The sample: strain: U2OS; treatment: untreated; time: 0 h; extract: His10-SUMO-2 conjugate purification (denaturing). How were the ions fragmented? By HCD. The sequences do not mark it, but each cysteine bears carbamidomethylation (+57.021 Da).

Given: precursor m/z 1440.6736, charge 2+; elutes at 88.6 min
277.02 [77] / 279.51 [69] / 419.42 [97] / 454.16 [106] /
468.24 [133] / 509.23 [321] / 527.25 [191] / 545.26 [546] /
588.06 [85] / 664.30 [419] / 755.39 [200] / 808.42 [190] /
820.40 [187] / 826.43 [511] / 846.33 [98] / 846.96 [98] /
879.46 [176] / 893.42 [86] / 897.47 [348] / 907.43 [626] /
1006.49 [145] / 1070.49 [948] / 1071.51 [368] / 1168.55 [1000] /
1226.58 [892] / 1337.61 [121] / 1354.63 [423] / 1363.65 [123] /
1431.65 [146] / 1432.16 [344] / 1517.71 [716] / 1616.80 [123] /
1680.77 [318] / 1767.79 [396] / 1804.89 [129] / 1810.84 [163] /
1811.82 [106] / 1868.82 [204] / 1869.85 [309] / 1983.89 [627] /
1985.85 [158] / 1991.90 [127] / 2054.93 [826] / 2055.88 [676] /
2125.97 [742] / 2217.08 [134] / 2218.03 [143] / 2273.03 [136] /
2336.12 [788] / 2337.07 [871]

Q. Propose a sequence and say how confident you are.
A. TGLDASPLAADTSYYQGVYSRPIM[Oxidation]NSS
Confidence in the match: very high

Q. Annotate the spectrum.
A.
y4	454.16
int. PLAAD	468.24
b6-H2O	527.25
b6	545.26
y6	664.30
b8	755.39
b9-H2O	808.42
y7	820.40
b9	826.43
b10-H2O	879.46
b10	897.47
y8	907.43
y9	1070.49
y21^2	1168.55
y11	1226.58
y12-NH3	1337.61
y12	1354.63
b14	1363.65
prec-H2O^2	1431.65
prec-NH3^2	1432.16
y13	1517.71
y14	1680.77
y15	1767.79
b18	1810.84
y16	1868.82
y17	1983.89
y18	2054.93
y19	2125.97
b21	2217.08
y21	2336.12

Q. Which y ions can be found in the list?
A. y4, y6, y7, y8, y9, y11, y12, y13, y14, y15, y16, y17, y18, y19 and y21.